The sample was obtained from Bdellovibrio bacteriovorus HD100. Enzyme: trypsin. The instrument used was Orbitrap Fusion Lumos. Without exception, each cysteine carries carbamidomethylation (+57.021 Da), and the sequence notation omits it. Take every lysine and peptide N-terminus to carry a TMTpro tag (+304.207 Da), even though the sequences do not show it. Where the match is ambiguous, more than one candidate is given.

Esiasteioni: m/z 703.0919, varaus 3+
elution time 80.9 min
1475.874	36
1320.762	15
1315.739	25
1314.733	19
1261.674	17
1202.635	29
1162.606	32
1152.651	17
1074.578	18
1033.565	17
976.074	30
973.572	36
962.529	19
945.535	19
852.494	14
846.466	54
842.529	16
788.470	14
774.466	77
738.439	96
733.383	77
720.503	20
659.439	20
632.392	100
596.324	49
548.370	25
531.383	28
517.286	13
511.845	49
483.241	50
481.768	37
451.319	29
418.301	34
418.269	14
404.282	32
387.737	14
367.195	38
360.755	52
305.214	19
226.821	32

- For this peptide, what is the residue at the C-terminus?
  Lysine, K.

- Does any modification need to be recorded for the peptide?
  No, nothing to report.

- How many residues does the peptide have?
  The peptide has 13 residues.

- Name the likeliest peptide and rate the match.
  VLDPLLTTDDLRK [0.99]

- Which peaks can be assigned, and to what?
  451.32 is y1, 720.50 is y3, 360.76 is y3^2, 418.27 is y4^2, 1152.65 is y7, 1475.87 is y10, 738.44 is y10^2, 852.49 is y12^2, 404.28 is b1, 632.39 is b3, 842.53 is b5, 305.21 is whole tag
Probable second peptide in the scan: ILQDMGAEVIHLGHNR/3 at m/z 703.05, with 483.24 is y4, 531.38 is b2, 596.32 is y5, 659.44 is b3, 733.38 is y6, 774.47 is b4, 846.47 is y7, 945.54 is y8, 962.53 is b6, 1033.57 is b7, 1074.58 is y9, 1162.61 is b8, 1202.64 is y11, 1261.67 is b9